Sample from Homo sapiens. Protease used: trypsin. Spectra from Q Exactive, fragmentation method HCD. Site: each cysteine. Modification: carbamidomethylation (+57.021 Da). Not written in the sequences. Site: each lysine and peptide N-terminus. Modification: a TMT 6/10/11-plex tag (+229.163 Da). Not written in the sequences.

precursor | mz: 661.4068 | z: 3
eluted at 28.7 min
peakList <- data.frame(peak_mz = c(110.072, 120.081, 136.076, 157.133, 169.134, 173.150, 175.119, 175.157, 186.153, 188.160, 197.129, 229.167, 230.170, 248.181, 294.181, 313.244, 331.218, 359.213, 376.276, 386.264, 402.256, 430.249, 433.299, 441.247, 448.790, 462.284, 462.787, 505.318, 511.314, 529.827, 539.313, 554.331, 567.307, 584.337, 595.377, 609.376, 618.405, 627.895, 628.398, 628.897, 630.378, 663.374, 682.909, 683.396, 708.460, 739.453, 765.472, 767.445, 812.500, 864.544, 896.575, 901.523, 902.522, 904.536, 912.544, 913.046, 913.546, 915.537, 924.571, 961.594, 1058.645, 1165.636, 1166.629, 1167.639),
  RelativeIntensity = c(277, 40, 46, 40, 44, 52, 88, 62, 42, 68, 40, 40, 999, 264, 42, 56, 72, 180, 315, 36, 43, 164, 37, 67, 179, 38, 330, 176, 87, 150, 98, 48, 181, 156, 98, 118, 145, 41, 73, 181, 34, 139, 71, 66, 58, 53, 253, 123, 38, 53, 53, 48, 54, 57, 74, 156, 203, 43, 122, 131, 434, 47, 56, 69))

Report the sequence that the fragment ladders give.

Precursor (3+) at m/z 661.4068: neutral mass 1981.199 Da.

Stepping through the y ions from the C-terminus, beginning from water plus a proton (19.018):
y1 376.276: +357.258 = K(+229.16)
y2 505.318: +129.042 = E
y3 618.405: +113.087 = L/I
y4 765.472: +147.067 = F
y5 864.544: +99.072 = V
y6 961.594: +97.050 = P
y7 1058.645: +97.051 = P
End of the y ladder to MH+: 923.56 = an unread stretch

b ladder, read from the N-terminal end, beginning with a proton (1.007):
b1 359.213: +358.206 = E with the terminal +229.16
b2 430.249: +71.036 = A
b3 567.307: +137.058 = H
b4 924.571: +357.264 = K(+229.16)

matched_peptide = EAHKPPVFIEK; calculated_mass = 1981.197 Da. The masses do not tell L from I, so that choice is not read from the ladders.

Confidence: 0.99
Fragment assignments:
376.276  y1
505.318  y2
618.405  y3
765.472  y4
864.544  y5
961.594  y6
1058.645  y7
529.827  y7 2+
708.460  y8 2+
812.500  y10 2+
359.213  b1
430.249  b2
567.307  b3
924.571  b4
462.787  b4 2+
511.314  b5 2+
609.376  b7 2+
682.909  b8 2+
739.453  b9 2+
331.218  a1
402.256  a2
539.313  a3
896.575  a4
169.134  internal PV-CO
197.129  internal PV
294.181  internal PPV
441.247  internal PPVF
554.331  internal PPVFI
110.072  imm. H
120.081  imm. F
230.170  tag ion